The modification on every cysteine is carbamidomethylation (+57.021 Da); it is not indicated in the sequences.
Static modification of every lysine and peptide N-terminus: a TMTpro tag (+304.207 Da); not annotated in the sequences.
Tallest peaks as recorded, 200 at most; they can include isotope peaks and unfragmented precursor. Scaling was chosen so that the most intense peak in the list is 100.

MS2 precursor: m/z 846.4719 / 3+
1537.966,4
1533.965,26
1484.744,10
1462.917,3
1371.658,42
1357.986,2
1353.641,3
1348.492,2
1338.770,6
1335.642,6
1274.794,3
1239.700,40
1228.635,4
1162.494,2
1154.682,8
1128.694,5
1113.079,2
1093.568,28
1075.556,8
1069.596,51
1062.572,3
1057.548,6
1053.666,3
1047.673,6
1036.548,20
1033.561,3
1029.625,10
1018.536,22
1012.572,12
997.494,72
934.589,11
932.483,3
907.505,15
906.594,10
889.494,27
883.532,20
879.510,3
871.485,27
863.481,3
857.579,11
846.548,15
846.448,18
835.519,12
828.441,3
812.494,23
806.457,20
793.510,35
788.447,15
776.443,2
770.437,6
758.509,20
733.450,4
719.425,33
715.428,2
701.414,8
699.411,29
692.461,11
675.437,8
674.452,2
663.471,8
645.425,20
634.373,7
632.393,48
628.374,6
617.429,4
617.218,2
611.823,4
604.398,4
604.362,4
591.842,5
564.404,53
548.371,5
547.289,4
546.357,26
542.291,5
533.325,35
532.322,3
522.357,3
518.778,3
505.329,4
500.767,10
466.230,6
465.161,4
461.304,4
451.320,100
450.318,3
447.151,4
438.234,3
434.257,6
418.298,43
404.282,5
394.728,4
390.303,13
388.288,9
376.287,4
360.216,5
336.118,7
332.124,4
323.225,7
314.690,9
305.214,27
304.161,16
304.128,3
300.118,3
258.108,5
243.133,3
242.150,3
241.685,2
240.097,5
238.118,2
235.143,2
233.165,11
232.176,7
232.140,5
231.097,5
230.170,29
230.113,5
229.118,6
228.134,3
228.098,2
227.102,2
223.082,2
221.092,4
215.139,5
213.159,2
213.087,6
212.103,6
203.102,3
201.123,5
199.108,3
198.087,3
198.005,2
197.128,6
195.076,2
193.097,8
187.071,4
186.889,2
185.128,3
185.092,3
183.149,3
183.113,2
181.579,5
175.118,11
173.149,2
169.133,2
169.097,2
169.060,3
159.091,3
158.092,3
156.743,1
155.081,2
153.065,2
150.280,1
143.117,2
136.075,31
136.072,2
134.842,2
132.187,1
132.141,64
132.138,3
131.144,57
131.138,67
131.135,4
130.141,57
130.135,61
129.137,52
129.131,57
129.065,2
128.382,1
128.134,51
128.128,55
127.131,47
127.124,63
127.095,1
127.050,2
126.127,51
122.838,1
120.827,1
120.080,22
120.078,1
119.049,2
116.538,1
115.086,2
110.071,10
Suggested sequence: IDVSSTEGYDLFITQLK (prob. 99%)
Modifications: only the fixed ones; Error: +0.7 ppm; Matched intensity: 63%; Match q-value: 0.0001; Source protein: Dual E2 ubiquitin-conjugating enzyme/E3 ubiquitin-protein ligase BIRC6 (Birc6, O88738); Protein's organism: Mus musculus; Observed mass: 2536.394 Da; Residues whose order the peaks leave open: Y9-D10
Peaks accounted for: 120.080 (imm. F); 126.127 (tag reporter); 127.124 (tag reporter); 127.131 (tag reporter); 128.128 (tag reporter); 128.134 (tag reporter); 129.131 (tag reporter); 129.137 (tag reporter); 130.135 (tag reporter); 130.141 (tag reporter); 131.135 (tag reporter); 131.138 (tag reporter); 131.144 (tag reporter); 132.138 (tag reporter); 132.141 (tag reporter); 136.075 (imm. Y); 169.060 (EG-H2O internal); 187.071 (EG internal); 193.097 (GY-CO internal); 197.128 (IT-H2O internal); 201.123 (DL-CO internal); 203.102 (TE-CO internal); 212.103 (TQ-H2O internal); 213.087 (TE-H2O internal); 215.139 (IT internal); 221.092 (GY internal); 229.118 (DL internal); 230.113 (TQ internal); 231.097 (TE internal); 242.150 (QL internal); 305.214 (cleaved tag); 336.118 (GYD internal); 390.303 (a1); 418.298 (b1); 451.320 (y1); 465.161 (EGYD internal); 505.329 (a2); 533.325 (b2); 564.404 (y2); 604.398 (a3); 632.393 (b3); 674.452 (y3-H2O); 675.437 (y3-NH3); 692.461 (y3); 701.414 (b4-H2O); 719.425 (b4); 788.447 (b5-H2O); 793.510 (y4); 806.457 (b5); 879.510 (a6); 889.494 (b6-H2O); 906.594 (y5); 907.505 (b6); 1018.536 (b7-H2O); 1036.548 (b7); 1053.666 (y6); 1075.556 (b8-H2O); 1093.568 (b8); 1353.641 (b10-H2O); 1371.658 (b10); 1484.744 (b11)

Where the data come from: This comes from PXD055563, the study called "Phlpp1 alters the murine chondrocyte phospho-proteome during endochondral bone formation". Sample source (organism): Mus musculus. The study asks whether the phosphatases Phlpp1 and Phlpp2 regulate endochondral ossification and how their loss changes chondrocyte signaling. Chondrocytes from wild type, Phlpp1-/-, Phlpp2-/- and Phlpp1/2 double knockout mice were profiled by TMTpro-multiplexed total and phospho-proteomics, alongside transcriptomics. Recorded for this sample: material: chondrocytes; extract: total protein (unenriched); fraction: 08. Digested with trypsin. Measured on Orbitrap Fusion Lumos.